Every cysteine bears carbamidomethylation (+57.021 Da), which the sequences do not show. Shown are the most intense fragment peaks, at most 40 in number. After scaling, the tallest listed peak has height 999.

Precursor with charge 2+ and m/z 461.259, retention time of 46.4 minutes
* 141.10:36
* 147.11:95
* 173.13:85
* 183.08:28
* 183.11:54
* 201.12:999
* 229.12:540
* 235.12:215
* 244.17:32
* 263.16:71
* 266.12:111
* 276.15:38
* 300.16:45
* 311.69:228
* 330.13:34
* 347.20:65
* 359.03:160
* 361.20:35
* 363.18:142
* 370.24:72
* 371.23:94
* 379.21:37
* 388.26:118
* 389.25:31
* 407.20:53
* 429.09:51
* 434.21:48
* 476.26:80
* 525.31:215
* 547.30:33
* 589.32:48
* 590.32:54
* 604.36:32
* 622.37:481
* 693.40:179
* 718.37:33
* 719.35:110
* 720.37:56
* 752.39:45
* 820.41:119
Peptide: DLAPHQLK (very strong)
Modifications: none | Elemental formula: C41H68N12O12 | Theoretical neutral mass: 920.5080 Da | Intensity explained: 77% | Stretches of unproven order: D1-L2, Q6-L7
Interpreted peaks:
m/z 147.11: y1
m/z 388.26: y3
m/z 525.31: y4
m/z 263.16: y4 2+
m/z 622.37: y5
m/z 311.69: y5 2+
m/z 693.40: y6
m/z 347.20: y6 2+
m/z 229.12: b2
m/z 300.16: b3
m/z 370.24: y3-H2O
m/z 371.23: y3-NH3
m/z 201.12: a2
m/z 235.12: int. PH
m/z 266.12: int. HQ
m/z 363.18: int. PHQ
m/z 379.21: int. HQL
m/z 434.21: int. APHQ
m/z 476.26: int. PHQL

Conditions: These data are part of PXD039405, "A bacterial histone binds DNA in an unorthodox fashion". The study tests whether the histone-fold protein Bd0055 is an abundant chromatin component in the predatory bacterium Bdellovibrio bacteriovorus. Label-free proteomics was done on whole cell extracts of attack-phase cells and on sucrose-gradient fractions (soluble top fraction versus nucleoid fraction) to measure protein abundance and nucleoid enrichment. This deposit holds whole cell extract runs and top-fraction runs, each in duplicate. Sample conditions: organism: Bdellovibrio bacteriovorus; material: cells; extract: whole cell extract; method: Q Exactive, HCD, 120 min gradient. Protein digestion was performed with trypsin. Fragmentation was carried out by HCD.